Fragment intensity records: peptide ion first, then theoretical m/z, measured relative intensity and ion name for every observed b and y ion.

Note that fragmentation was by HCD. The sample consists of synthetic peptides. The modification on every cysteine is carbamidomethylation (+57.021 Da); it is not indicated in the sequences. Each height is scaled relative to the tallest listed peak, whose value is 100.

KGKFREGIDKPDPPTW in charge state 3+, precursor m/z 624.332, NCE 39
186.12	9 [b2]
205.10	47 [y1]
306.14	37 [y2]
314.22	2 [b3]
403.20	38 [y3]
458.77	2 [b8^2+]
500.25	100 [y4]
516.29	24 [b9^2+]
580.33	21 [b10^2+]
617.39	5 [b5]
628.86	14 [b11^2+]
686.37	24 [b12^2+]
734.90	9 [b13^2+]
803.45	2 [b7]
833.95	2 [b15^2+]
840.43	3 [y7]
871.95	5 [y15^2+]
916.54	5 [b8]
1031.56	55 [b9]
1159.66	6 [b10]
1371.74	5 [b12]

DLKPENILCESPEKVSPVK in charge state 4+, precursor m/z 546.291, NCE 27
147.11	4 [y1]
229.12	4 [b2]
343.23	3 [y3]
349.18	5 [b6^2+]
405.72	3 [b7^2+]
420.55	4 [y11^3+]
430.27	3 [y4]
442.27	3 [y8^2+]
458.24	9 [y12^3+]
462.26	1 [b8^2+]
485.78	6 [y9^2+]
529.33	1 [y5]
542.28	4 [b9^2+]
550.30	7 [y10^2+]
583.31	5 [b5]
609.32	2 [y16^3+]
630.32	100 [y11^2+]
652.02	12 [y17^3+]
657.43	1 [y6]
679.35	1 [b18^3+]
686.86	66 [y12^2+]
697.35	40 [b6]
743.40	4 [y13^2+]
810.44	22 [b7]
883.52	6 [y8]
970.56	5 [y9]
1099.60	2 [y10]

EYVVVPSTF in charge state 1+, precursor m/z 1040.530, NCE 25
267.13	6 [y2]
293.11	6 [b2]
354.17	2 [y3]
392.18	35 [b3]
451.22	100 [y4]
491.25	80 [b4]
550.29	17 [y5]
590.32	31 [b5]
649.36	2 [y6]
687.37	2 [b6]
875.45	2 [b8]

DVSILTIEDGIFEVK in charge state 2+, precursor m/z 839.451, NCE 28
147.11	15 [y1]
215.10	22 [b2]
246.18	12 [y2]
302.13	34 [b3]
375.22	9 [y3]
415.22	30 [b4]
522.29	14 [y4]
528.30	19 [b5]
629.35	10 [b6]
632.35	5 [y11^2+]
635.38	4 [y5]
692.40	21 [y6]
807.42	50 [y7]
936.47	90 [y8]
1049.55	49 [y9]
1150.60	100 [y10]
1263.68	63 [y11]
1376.77	4 [y12]
1463.80	6 [y13]